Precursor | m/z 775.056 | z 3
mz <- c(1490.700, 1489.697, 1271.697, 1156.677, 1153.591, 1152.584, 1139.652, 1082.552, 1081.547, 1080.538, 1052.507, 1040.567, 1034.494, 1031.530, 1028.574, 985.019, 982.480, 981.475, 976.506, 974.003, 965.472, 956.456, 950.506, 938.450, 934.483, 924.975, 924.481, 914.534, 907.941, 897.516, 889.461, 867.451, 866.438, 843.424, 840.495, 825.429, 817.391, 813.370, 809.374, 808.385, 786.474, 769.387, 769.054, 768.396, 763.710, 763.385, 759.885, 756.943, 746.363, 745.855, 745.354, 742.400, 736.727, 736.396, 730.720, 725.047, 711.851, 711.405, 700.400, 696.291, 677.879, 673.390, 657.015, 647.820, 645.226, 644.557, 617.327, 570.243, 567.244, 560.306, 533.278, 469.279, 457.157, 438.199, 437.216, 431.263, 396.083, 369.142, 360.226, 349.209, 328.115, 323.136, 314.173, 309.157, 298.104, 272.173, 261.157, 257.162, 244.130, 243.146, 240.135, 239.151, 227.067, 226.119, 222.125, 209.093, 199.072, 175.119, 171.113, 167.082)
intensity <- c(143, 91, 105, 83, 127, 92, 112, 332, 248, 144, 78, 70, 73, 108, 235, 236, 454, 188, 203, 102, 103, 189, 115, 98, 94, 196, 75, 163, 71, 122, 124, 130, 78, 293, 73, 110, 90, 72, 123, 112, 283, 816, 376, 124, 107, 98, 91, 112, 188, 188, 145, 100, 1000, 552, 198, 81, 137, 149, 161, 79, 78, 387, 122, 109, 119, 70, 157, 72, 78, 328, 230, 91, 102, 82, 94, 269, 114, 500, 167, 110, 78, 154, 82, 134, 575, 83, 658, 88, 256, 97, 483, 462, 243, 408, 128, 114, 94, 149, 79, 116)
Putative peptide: QKS[Phospho]EEELKDKNQLLEAVNK - 0.99
Modified residues: phosphorylation on S3 | Calculated mass: 2322.1468 Da | Share of listed intensity explained: 37% | Measured neutral mass: 2322.146 Da | Order not shown by the fragments: Q1-K2, N18-K19
Fragment matches: p-NH3^3+ = 769.387 | y_2 = 261.157 | b_2-NH3 = 240.135 | b_2-H2O = 239.151 | b_16^2+ = 982.480 | y_6 = 673.390 | p-H2O^3+ = 769.054 | y_5 = 560.306 | y_7 = 786.474 | y_4 = 431.263 | y_2-NH3 = 244.130 | y_17-H3PO4^2+ = 985.019 | y_9 = 1028.574 | y_3 = 360.226 | y_8 = 914.534 | y_12^2+ = 700.400 | y_16^2+ = 950.506 | y_13^2+ = 756.943 | y_10-NH3 = 1139.652 | y_11 = 1271.697 | p-H3PO4^3+ = 742.400 | b_15-NH3^2+ = 938.450 | y_2-H2O = 243.146 | int NQLL = 469.279 | b_2 = 257.162 | y_10 = 1156.677 | int LEA = 314.173

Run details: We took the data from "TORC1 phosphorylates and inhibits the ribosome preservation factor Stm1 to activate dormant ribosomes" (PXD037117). Species in the dataset: Saccharomyces cerevisiae and Homo sapiens. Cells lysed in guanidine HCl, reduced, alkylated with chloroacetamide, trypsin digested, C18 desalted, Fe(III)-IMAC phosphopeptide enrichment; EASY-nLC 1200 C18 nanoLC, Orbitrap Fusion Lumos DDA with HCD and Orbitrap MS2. Sample details: extract: phosphopeptides (Fe(III)-IMAC enrichment). The measurements were made on Orbitrap Fusion Lumos.